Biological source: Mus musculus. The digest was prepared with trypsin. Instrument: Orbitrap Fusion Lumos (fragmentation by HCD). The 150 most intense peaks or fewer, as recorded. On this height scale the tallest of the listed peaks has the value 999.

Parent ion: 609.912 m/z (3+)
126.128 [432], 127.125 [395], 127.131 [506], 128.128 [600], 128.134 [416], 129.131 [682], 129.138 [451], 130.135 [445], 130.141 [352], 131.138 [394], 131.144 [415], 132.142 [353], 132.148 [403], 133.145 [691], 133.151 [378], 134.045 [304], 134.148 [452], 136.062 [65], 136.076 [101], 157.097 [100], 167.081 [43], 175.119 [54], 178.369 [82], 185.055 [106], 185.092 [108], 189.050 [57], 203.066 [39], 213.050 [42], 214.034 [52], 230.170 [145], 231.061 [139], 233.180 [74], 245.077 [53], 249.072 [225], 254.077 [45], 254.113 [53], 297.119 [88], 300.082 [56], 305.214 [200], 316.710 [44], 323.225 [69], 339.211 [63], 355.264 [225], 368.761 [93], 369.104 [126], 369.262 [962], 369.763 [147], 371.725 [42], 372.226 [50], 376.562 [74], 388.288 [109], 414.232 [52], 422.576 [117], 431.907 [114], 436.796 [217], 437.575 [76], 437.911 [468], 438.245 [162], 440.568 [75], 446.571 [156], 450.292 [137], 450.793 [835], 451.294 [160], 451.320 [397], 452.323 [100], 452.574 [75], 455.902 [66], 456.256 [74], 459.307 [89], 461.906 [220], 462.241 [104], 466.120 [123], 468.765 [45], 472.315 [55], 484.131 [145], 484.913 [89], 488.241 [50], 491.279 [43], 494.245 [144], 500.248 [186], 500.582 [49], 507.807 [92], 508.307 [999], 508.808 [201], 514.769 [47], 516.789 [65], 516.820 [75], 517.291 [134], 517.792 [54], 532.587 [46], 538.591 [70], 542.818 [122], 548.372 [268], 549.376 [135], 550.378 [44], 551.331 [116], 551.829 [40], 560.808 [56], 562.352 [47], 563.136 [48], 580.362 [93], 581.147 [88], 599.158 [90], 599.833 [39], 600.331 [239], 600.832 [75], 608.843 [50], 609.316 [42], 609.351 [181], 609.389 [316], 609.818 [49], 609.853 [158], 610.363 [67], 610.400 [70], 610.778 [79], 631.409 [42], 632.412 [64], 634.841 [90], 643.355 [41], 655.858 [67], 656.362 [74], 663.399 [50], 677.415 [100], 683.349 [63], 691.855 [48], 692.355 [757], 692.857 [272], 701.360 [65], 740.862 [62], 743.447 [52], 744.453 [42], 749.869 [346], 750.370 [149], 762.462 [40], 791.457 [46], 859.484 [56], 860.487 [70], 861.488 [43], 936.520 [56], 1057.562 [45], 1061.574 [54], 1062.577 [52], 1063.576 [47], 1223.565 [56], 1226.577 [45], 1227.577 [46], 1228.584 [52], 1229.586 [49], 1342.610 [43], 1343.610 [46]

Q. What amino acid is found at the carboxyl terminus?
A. Aspartate [D].

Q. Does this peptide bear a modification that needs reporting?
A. Yes. Reportable: a TMTpro tag on the N-terminus, a TMTpro tag on K1, phosphorylation on S4 and phosphorylation on S6.

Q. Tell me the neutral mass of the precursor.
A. 1826.714 Da, found by subtracting 1.00728 from the m/z and multiplying the difference by 3.

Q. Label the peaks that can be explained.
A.
* 508.307 = b3++
* 369.262 = b1++
* 450.793 = b2++
* 133.145 = reporter ion
* 129.131 = reporter ion
* 128.128 = reporter ion
* 127.131 = reporter ion
* 134.148 = reporter ion
* 129.138 = reporter ion
* 130.135 = reporter ion
* 126.128 = reporter ion
* 128.134 = reporter ion
* 131.144 = reporter ion
* 132.148 = reporter ion
* 127.125 = reporter ion
* 131.138 = reporter ion
* 133.151 = reporter ion
* 132.142 = reporter ion
* 130.141 = reporter ion
* 600.331 = b5-H3PO4++
* 249.072 = y2
* 508.808 = b3++ 13C
* 305.214 = whole tag
* 451.294 = b2++ 13C
* 369.763 = b1++ 13C
* 231.061 = y2-H2O
* 542.818 = b4-H3PO4++
* 136.076 = imm(Y)
* 600.832 = b5-H3PO4++ 13C

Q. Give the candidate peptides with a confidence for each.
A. [TMTpro]-K[TMTpro]YDS[Phospho]DS[Phospho]DDD [99%]

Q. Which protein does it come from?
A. Thioredoxin domain-containing protein 9 (Txndc9, Q9CQ79), residues 218 to 226.